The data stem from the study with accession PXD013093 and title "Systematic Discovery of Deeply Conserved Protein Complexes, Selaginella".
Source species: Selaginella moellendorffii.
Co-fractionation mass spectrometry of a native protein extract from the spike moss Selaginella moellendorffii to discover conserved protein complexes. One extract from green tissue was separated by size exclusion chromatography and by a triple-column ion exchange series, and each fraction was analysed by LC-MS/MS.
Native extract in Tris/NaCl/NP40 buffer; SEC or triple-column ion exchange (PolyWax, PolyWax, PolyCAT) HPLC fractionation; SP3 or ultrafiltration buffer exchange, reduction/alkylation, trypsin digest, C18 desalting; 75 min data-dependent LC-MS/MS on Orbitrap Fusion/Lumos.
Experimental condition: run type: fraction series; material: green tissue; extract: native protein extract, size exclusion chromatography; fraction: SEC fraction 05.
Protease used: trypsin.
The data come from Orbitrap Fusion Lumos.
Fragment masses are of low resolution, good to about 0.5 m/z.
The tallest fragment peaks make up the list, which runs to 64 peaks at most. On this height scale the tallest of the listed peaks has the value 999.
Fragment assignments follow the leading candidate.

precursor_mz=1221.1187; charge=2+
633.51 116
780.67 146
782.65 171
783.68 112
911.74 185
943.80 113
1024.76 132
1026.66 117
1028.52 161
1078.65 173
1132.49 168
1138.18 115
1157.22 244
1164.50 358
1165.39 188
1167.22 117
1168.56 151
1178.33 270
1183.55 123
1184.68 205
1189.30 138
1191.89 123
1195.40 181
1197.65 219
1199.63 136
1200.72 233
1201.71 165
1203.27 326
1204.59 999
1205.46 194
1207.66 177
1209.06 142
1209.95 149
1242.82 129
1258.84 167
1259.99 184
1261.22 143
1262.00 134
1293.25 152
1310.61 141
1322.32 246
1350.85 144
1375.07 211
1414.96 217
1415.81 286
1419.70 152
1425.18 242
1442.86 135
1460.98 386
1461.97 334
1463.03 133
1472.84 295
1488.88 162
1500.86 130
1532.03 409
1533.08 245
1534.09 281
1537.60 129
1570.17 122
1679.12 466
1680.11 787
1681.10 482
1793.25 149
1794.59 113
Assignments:
782.65	y_6
911.74	y_7 +E
1024.76	y_8 +L
1258.84	y_10 +SF
1460.98	y_12 +SD
1532.03	y_13 +A
1679.12	y_14 +F
1442.86	y_12-H2O
633.51	b_6-NH3
783.68	y_6 13C
1461.97	y_12 13C
1533.08	y_13 13C
Candidates, best first: {"LPDNPIIFASDSFLELTEYTR": 0.90}
Elemental formula: C112H169N25O36
Explained intensity: 21%